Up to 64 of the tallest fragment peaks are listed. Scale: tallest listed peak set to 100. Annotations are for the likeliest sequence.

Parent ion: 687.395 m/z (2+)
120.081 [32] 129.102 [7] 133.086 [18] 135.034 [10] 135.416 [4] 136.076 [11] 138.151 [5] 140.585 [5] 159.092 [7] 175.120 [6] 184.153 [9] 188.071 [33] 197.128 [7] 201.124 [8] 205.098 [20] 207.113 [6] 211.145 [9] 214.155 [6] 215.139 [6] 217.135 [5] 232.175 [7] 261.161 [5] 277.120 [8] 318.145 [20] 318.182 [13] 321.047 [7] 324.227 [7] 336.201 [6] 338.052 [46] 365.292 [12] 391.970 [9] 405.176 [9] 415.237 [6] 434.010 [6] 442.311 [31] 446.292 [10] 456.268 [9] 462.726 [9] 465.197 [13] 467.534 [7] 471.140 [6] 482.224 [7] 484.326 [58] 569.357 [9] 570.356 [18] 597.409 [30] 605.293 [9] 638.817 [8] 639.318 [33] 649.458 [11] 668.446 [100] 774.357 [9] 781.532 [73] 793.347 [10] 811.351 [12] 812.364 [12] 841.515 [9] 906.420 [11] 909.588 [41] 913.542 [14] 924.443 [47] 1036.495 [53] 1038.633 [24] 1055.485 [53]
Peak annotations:
175.120,y1
484.326,y4
597.409,y5
668.446,y6
781.532,y7
909.588,y8
1038.633,y9
465.197,b4
318.145,b3-H2O
405.176,internal-FEQ
120.081,immonium F
Peptide candidates:
* TSFEQLALPVLR	high
Mods: none; Formula: C63H104N16O18; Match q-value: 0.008; Measured neutral mass: 1372.775 Da

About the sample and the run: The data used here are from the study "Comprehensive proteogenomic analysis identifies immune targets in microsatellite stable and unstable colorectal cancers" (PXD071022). This sample is of Homo sapiens origin. Frozen tumour tissue was homogenised and lysed in CHAPS. MHC I complexes were immunoprecipitated with W6/32, eluted with acid and peptides desalted on C18 stage tips. Runs used a nanoLC Aurora 25 cm C18 column with a 106 min gradient on an Orbitrap Ascend in DDA mode. Sample conditions: material: primary tumor tissue (colon); clinical group: colorectal adenocarcinoma; extract: HLA class I peptides (W6/32 immunoprecipitation). Digestion: none; peptides measured without protease treatment. Instrument = Orbitrap Ascend.